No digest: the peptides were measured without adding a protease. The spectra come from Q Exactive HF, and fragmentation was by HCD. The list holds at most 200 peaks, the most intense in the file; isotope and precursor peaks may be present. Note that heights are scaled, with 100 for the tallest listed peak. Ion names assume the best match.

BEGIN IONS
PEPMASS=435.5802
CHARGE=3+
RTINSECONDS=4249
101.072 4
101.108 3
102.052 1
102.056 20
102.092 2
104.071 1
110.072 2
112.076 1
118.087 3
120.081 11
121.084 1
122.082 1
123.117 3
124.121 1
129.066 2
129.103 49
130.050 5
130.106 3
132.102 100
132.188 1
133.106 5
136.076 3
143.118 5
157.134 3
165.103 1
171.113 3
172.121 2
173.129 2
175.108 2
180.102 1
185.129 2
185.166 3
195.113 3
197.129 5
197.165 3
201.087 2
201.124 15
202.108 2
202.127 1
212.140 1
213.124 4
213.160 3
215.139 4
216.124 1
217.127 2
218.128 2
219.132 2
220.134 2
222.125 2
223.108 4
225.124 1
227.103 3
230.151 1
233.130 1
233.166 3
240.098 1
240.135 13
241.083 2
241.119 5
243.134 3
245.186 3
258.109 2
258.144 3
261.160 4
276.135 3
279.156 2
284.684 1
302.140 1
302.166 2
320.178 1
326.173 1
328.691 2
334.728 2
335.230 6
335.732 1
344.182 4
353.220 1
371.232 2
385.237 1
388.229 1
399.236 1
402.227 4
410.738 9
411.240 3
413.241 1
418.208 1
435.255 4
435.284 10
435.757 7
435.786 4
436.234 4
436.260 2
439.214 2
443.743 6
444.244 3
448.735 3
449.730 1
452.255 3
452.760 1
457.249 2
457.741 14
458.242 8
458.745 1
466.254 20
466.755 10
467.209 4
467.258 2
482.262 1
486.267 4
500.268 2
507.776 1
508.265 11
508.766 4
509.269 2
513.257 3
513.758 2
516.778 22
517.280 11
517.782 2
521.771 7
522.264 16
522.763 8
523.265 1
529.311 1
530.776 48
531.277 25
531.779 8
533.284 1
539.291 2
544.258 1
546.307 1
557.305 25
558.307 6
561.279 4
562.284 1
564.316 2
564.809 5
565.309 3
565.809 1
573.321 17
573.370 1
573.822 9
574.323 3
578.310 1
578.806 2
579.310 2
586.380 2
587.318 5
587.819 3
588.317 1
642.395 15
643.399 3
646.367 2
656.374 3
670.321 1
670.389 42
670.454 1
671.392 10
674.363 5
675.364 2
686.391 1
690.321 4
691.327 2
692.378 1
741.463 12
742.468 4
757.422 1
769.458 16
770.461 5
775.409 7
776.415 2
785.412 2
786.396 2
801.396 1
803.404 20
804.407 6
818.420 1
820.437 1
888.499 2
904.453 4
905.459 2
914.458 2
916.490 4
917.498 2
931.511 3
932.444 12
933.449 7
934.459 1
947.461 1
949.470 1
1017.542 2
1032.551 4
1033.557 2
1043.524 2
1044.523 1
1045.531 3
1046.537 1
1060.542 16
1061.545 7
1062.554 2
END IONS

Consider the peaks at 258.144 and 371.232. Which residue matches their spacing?
Observed difference: 113.088. Matching residue: leucine or isoleucine (L/I). Residue mass: 113.084.

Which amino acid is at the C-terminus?
Leucine or isoleucine, symbol L/I.

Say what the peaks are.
{"101.072": "imm Q", "101.108": "a1", "102.056": "imm E", "120.081": "imm F", "121.084": "imm F 13C", "132.102": "y1", "133.106": "y1 13C", "230.151": "a2", "240.135": "b2-H2O", "241.119": "b2-NH3", "245.186": "y2", "258.144": "b2", "320.178": "b5-NH3(2+)", "328.691": "b5(2+)", "353.220": "b3-H2O", "371.232": "b3", "399.236": "IER internal", "402.227": "b6(2+)", "457.249": "b7-H2O(2+)", "457.741": "b7-NH3(2+)", "458.242": "b7-NH3(2+) 13C", "458.745": "b7-NH3(2+) 13C2", "466.254": "b7(2+)", "466.755": "b7(2+) 13C", "467.258": "b7(2+) 13C2", "482.262": "b4-H2O", "500.268": "b4", "521.771": "b8-H2O(2+)", "522.264": "b8-NH3(2+)", "522.763": "b8-NH3(2+) 13C", "523.265": "b8-NH3(2+) 13C2", "530.776": "b8(2+)", "531.277": "b8(2+) 13C", "531.779": "b8(2+) 13C2", "546.307": "IERF internal", "561.279": "ERFQ internal", "562.284": "ERFQ internal 13C", "578.310": "b9-H2O(2+)", "578.806": "b9-NH3(2+)", "579.310": "b9-NH3(2+) 13C", "587.318": "b9(2+)", "587.819": "b9(2+) 13C", "588.317": "b9(2+) 13C2", "656.374": "b5", "916.490": "y7-H2O", "917.498": "y7-H2O 13C", "1032.551": "a8", "1033.557": "a8 13C", "1043.524": "b8-NH3", "1044.523": "b8-NH3 13C", "1060.542": "b8", "1061.545": "b8 13C", "1062.554": "b8 13C2"}

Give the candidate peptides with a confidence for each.
KEIERFQEIL (prob. 0.99)

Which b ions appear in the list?
b2, b3, b4, b5, b6, b7, b8 and b9.

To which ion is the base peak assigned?
mz=132.102; ion=y1; description=the last residue (L), charge 1+